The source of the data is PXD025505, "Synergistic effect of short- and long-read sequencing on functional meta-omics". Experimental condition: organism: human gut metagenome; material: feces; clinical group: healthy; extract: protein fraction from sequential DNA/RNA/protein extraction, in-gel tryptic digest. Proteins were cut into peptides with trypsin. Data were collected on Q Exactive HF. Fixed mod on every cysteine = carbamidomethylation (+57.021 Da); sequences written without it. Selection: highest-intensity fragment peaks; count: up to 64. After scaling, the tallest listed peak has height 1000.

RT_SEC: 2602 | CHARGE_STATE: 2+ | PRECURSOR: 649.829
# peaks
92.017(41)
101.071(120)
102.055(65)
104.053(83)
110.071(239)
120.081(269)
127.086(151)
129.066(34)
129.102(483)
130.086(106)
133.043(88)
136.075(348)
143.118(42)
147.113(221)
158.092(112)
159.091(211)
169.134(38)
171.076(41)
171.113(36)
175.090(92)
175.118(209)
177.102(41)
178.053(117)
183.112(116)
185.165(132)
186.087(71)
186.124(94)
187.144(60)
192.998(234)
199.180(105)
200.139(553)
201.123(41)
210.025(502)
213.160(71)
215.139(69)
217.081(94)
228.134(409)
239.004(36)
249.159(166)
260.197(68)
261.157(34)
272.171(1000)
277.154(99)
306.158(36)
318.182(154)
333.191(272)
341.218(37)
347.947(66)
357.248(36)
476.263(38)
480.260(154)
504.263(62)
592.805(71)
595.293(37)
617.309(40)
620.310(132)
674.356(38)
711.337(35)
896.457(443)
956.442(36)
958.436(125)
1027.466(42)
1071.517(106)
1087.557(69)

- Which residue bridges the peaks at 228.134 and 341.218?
  The residue matching the gap of 113.084 is leucine or isoleucine (L/I), residue mass 113.084.

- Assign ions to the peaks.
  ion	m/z
imm. H	110.071
imm. F	120.081
y1-17	158.092
y1	175.118
a2	200.139
b2	228.134
y2	272.171
b3	341.218
y10^2	592.805
y5	595.293
y8	958.436
y9	1071.517

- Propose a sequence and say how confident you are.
  NIITFDAHDPR
Certainty: 0.99

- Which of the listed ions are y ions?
  y1, y2, y5, y8, y9 and y10.